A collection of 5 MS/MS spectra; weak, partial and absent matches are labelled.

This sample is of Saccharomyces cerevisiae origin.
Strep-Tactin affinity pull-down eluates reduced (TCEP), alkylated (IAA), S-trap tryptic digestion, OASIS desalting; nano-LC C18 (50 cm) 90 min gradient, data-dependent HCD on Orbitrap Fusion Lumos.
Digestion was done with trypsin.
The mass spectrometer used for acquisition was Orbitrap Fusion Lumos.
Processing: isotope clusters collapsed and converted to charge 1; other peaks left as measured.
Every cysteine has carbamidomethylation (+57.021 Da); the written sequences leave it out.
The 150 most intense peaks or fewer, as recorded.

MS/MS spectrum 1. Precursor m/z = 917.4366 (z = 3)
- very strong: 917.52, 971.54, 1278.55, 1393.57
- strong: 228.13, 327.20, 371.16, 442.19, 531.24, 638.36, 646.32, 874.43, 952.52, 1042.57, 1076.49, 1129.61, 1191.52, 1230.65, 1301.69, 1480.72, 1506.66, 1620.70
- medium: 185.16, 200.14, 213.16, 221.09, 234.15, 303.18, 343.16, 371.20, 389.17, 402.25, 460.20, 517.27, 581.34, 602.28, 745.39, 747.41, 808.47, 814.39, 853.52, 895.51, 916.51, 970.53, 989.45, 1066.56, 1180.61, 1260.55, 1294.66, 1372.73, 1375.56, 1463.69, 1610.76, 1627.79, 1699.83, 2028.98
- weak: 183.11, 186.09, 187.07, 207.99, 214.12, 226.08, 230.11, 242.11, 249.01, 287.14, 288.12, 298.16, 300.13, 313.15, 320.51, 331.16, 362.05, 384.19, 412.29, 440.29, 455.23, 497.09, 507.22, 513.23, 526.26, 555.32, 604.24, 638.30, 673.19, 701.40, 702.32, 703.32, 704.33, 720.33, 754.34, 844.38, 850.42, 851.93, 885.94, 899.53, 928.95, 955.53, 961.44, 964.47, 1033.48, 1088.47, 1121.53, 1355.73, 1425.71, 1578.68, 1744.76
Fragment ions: [(221.09, "b_2+"), (234.15, "y_2+"), (371.20, "y_3+"), (507.22, "b_5+"), (581.34, "y_5+"), (604.24, "b_6-NH3+"), (638.36, "y_6+"), (702.32, "b_7-H2O+"), (703.32, "b_7-H2O+ M+1"), (704.33, "b_7-H2O+ M+2"), (720.33, "b_7+"), (808.47, "y_8+"), (814.39, "y_16++"), (895.51, "y_9+"), (928.95, "y_19++"), (952.52, "y_10+"), (961.44, "b_10-H2O+"), (964.47, "y_20++"), (1066.56, "y_11+"), (1121.53, "b_12+"), (1180.61, "y_12+"), (1294.66, "y_13+"), (1463.69, "y_15-NH3+"), (1480.72, "y_15+"), (1610.76, "y_16-NH3+"), (1627.79, "y_16+"), (2028.98, "y_21+")]
Ranking:
- YGTGQNVTASAAFGENNNGSGIGPLHSK with an M+2 precursor [99%]

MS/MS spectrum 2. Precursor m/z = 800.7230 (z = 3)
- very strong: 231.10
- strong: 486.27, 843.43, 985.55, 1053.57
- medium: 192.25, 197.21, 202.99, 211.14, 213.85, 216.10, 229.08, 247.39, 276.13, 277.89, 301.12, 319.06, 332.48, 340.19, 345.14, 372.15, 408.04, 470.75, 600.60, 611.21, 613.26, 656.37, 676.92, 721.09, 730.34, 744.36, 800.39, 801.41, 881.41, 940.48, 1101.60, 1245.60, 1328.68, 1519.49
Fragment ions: [(231.10, "y_2+"), (301.12, "internal NDA"), (345.14, "y_3+"), (372.15, "internal NDAA"), (486.27, "internal PLFQ"), (613.26, "b_6-H2O+"), (656.37, "internal PLFQVA"), (744.36, "b_7+"), (843.43, "b_8+"), (940.48, "b_9+"), (1053.57, "b_10+"), (1328.68, "b_12+")]
Ranking:
- IGMAEEIVPLFQVAWNDAANPD [90%]

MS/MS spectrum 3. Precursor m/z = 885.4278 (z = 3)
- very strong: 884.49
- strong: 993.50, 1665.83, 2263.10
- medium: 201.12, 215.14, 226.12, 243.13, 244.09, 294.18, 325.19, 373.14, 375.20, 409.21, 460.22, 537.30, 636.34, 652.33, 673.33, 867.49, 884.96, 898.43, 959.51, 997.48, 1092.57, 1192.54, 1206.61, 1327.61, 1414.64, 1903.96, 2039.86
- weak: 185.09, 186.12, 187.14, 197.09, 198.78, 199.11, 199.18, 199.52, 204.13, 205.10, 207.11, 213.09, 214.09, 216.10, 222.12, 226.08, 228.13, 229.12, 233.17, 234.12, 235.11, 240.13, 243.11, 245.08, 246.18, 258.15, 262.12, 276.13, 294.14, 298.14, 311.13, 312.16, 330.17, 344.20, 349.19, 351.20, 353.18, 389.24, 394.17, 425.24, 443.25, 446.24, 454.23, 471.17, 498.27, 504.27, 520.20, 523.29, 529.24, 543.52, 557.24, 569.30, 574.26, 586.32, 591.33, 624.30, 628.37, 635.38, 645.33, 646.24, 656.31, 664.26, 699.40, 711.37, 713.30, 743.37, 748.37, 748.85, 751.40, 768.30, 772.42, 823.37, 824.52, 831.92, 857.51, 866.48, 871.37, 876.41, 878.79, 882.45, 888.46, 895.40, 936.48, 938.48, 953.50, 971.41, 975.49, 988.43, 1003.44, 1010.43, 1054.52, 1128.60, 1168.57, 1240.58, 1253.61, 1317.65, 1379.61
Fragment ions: [(185.09, "internal SP"), (205.10, "internal FG"), (207.11, "internal SF-CO"), (216.10, "a_2+"), (226.08, "b_2-H2O+"), (226.12, "internal PQ"), (228.13, "internal QV"), (235.11, "internal SF"), (243.11, "internal QN"), (244.09, "b_2+"), (276.13, "internal FQ"), (294.18, "y_2+"), (325.19, "internal PQV"), (373.14, "b_3+"), (460.22, "internal PSFQ"), (520.20, "b_4+"), (537.30, "y_5+"), (574.26, "internal PSFQN"), (646.24, "b_6-H2O+"), (652.33, "y_6+"), (664.26, "b_6+"), (673.33, "internal PSFQNV"), (751.40, "y_7+"), (871.37, "b_8-H2O+"), (936.48, "y_9+"), (971.41, "b_9-NH3+"), (975.49, "y_10-H2O+"), (988.43, "b_9+"), (993.50, "y_10+"), (1092.57, "y_11+"), (1206.61, "y_12+"), (1317.65, "y_13-NH3+"), (1665.83, "y_16+"), (2263.10, "y_22-H2O+")]
Ranking:
- NEEFGSPQVPSFQNVGGQVDGSVFK with an M+1 precursor [99%]

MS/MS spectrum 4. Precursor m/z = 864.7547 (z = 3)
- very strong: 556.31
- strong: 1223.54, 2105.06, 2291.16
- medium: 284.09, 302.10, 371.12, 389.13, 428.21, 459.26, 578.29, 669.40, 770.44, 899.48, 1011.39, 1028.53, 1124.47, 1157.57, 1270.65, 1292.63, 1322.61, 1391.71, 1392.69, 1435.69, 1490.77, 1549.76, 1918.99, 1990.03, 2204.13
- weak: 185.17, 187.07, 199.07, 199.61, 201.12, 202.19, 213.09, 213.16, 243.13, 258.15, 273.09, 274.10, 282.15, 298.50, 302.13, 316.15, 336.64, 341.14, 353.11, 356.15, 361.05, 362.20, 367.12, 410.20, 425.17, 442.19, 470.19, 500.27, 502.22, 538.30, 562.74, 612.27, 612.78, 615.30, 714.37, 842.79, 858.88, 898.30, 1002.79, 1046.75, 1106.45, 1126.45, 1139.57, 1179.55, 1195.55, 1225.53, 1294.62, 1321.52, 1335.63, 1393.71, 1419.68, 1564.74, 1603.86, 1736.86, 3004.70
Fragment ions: [(185.17, "internal LV-CO"), (187.07, "internal GE"), (213.16, "internal LV"), (243.13, "internal LE"), (258.15, "y_2-NH3+"), (274.10, "a_3+"), (282.15, "internal PPS"), (284.09, "b_3-H2O+"), (302.10, "b_3+"), (302.13, "internal SVD"), (316.15, "internal ESV"), (362.20, "y_3+"), (371.12, "b_4-H2O+"), (389.13, "b_4+"), (410.20, "internal PPSQ"), (459.26, "y_4+"), (470.19, "b_5-H2O+"), (538.30, "y_5-H2O+"), (556.31, "y_5+"), (669.40, "y_6+"), (770.44, "y_7+"), (898.30, "b_9+"), (899.48, "y_8+"), (1011.39, "b_10+"), (1028.53, "y_9+"), (1106.45, "b_11-H2O+"), (1124.47, "b_11+"), (1139.57, "y_10-H2O+"), (1157.57, "y_10+"), (1195.55, "a_12+"), (1223.54, "b_12+"), (1270.65, "y_11+"), (1294.62, "a_13+"), (1322.61, "b_13+"), (1435.69, "b_14+"), (1564.74, "b_15+"), (1918.99, "y_17+"), (1990.03, "y_18+"), (2105.06, "y_19+"), (2204.13, "y_20+"), (2291.16, "y_21+")]
Ranking:
- DGESVDASDLLVVLEEETLPPSQK + a sodium ion in place of a proton (+21.982 Da) (site open) [90%]

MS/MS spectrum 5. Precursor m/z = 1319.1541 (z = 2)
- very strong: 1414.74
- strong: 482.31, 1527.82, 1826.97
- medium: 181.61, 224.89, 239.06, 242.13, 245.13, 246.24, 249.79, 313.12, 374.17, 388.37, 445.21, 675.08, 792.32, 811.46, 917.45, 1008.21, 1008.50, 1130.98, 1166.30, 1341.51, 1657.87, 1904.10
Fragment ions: [(245.13, "internal PF"), (374.17, "internal PFE"), (445.21, "internal PFEA"), (482.31, "y_4+"), (792.32, "b_7-H2O+"), (811.46, "y_7+"), (1414.74, "y_12+"), (1527.82, "y_13+"), (1826.97, "y_16+")]
Ranking:
- DSYPFEAGLELPFEMVTEVPIPR with an M+1 precursor [60%]
- another sequence or form [40%]